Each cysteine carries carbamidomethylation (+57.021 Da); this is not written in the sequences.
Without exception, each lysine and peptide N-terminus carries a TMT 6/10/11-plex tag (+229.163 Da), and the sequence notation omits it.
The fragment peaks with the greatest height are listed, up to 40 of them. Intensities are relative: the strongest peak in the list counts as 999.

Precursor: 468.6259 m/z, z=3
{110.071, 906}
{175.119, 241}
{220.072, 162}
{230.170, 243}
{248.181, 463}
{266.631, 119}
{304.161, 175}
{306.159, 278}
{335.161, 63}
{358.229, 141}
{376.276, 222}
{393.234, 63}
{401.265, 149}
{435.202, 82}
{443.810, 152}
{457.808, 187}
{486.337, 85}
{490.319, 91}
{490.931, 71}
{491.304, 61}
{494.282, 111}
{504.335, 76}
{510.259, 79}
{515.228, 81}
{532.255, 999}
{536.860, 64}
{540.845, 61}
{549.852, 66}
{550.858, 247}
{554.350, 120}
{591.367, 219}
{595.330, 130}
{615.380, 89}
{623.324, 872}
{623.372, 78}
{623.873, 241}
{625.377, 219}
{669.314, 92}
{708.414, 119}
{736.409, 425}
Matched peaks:
y1+ +R: 175.119
y2+ +E: 304.161
b5++: 486.337
b6++ +E: 550.858
b7++ +E: 615.380
cleaved tag: 230.170
Peptide call: KLLSAEER - 0.90
PTMs: only the fixed ones; Calculated monoisotopic mass: 1402.8550 Da; Precursor mass error: +0.6 ppm; Bond coverage: 3 of 7; Measured neutral mass: 1402.856 Da
Probable second peptide in the scan: YTEIHPEMR (3+), giving y2+ 306.159, y3+ 435.202, b2+ 494.282, y4+ 532.255, b3+ 623.324, y5+ 669.314, b4+ 736.409

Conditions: Sample source (organism): Homo sapiens. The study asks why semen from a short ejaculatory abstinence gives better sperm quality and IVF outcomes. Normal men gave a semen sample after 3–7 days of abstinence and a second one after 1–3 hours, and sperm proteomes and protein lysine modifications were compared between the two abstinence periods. Recorded for this sample: material: sperm from semen; clinical group: normal. The enzyme used for digestion was trypsin. Instrument: Orbitrap Fusion; fragmentation: HCD.